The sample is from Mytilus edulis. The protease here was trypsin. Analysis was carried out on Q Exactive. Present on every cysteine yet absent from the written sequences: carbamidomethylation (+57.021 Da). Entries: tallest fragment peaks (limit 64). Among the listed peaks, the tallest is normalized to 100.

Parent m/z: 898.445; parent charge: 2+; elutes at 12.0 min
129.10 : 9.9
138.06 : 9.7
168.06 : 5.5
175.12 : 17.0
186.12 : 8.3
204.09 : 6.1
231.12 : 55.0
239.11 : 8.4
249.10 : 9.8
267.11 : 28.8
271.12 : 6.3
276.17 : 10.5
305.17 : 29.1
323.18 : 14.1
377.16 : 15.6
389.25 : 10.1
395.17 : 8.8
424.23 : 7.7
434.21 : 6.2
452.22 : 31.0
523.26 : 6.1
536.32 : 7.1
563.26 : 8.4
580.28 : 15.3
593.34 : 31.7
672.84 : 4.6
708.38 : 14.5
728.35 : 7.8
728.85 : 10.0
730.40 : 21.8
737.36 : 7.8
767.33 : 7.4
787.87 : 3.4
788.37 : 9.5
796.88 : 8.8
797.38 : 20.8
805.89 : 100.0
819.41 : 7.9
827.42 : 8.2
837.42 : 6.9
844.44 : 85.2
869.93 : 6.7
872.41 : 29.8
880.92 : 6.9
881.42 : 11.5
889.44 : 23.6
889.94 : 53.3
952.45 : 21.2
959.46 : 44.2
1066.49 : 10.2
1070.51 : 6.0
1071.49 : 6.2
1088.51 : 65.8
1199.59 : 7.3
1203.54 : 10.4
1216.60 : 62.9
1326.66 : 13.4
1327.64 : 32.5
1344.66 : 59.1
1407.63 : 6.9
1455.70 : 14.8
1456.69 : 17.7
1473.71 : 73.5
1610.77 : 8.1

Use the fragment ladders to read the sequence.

Converting the precursor at m/z 898.445 (2+) to neutral mass gives 1794.875 Da.

Start at 19.018 (water plus a proton) and follow the y series from the C-terminus:
y1 175.12: +156.10 = R
y2 276.17: +101.05 = T
y3 389.25: +113.08 = L/I
y4 536.32: +147.07 = F
y5 593.34: +57.02 = G
y6 730.40: +137.06 = H
y7 844.44: +114.04 = N
y8 959.46: +115.02 = D
y9 1088.51: +129.05 = E
y10 1216.60: +128.09 = K
y11 1344.66: +128.06 = Q
y12 1473.71: +129.05 = E
y13 1610.77: +137.06 = H
The last y ion falls 185.11 short of MH+, which corresponds to possibly G + K

b ions read from the N-terminal end; the starting point is a proton (1.007):
b2 186.12: +185.11 = possibly G + K
b3 323.18: +137.06 = H
b4 452.22: +129.04 = E
b5 580.28: +128.06 = Q
b6 708.38: +128.10 = K
b7 837.42: +129.04 = E
b8 952.45: +115.03 = D
b9 1066.49: +114.04 = N
b10 1203.54: +137.05 = H
b12 1407.63: +204.09 = possibly F + G
End of the b ladder to MH+ - H2O: 370.24 = a gap (residues unknown)

What the steps support is {185.11}HEQKEDNHGFLTR; they leave the rest open. Each L may be isoleucine.

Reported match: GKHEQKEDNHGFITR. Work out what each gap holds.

185.11 = GK (calculated 185.116)
Calculated mass 1794.876 Da; observed 1794.875 Da.

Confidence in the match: 0.99
Assignments:
  175.12 y1
  186.12 b2
  239.11 int(HE-CO)
  249.10 int(HE-H2O)
  267.11 int(HE)
  276.17 y2
  305.17 b3-H2O
  323.18 b3
  377.16 int(HEQ-H2O)
  389.25 y3
  395.17 int(HEQ)
  424.23 a4
  434.21 b4-H2O
  452.22 b4
  523.26 int(KHEQ)
  536.32 y4
  563.26 b5-NH3
  580.28 b5
  593.34 y5
  672.84 y11++
  708.38 b6
  728.35 y12-H2O++
  728.85 y12-NH3++
  730.40 y6
  737.36 y12++
  796.88 y13-H2O++
  797.38 y13-NH3++
  805.89 y13++
  819.41 b7-H2O
  827.42 y7-NH3
  837.42 b7
  844.44 y7
  869.93 y14++
  889.44 prec-H2O++
  889.94 prec-NH3++
  952.45 b8
  959.46 y8
  1066.49 b9
  1070.51 y9-H2O
  1071.49 y9-NH3
  1088.51 y9
  1199.59 y10-NH3
  1203.54 b10
  1216.60 y10
  1326.66 y11-H2O
  1327.64 y11-NH3
  1344.66 y11
  1407.63 b12
  1455.70 y12-H2O
  1456.69 y12-NH3
  1473.71 y12
  1610.77 y13